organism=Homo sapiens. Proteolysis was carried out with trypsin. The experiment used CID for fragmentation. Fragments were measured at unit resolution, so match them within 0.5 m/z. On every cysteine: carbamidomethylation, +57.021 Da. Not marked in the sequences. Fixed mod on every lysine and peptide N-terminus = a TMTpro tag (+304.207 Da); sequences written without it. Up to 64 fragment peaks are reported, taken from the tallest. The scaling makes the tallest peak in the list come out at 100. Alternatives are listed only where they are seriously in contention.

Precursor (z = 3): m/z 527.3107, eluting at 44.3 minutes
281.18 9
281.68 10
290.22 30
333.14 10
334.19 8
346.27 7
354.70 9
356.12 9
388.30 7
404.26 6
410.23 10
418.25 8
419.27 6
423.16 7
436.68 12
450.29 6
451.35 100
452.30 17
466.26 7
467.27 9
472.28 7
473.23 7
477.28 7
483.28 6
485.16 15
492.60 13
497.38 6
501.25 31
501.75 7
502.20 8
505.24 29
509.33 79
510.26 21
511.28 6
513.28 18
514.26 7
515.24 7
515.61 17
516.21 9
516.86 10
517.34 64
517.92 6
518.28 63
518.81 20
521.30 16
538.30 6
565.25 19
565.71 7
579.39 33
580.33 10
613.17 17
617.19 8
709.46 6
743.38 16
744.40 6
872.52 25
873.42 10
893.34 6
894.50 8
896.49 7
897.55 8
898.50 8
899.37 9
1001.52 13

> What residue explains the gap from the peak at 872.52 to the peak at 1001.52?
The step is 129.00; glutamate (E) has residue mass 129.04 and matches it.

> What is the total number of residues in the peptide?
The peptide has 8 residues.

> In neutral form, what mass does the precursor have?
The calculation (m/z − 1.00728) × 3 returns 1578.910 Da.

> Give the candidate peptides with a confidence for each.
IVPEEEQK
Est. probability: 0.99

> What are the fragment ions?
451.35: y1, 579.39: y2, 290.22: y2++, 354.70: y3++, 418.25: b1, 517.34: b2, 743.38: b4, 872.52: b5, 436.68: b5++, 1001.52: b6, 501.25: b6++, 565.25: b7++, 410.23: y4-H2O++, 521.30: precursor-H2O+++, 452.30: y1 13C, 580.33: y2 13C, 744.40: b4 13C, 873.42: b5 13C

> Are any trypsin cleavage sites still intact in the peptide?
No, none.

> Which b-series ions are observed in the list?
b1, b2, b4, b5, b6 and b7.

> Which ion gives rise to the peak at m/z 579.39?
Peak m/z 579.39 -> y2: the last 2 residues (QK), charge 1+.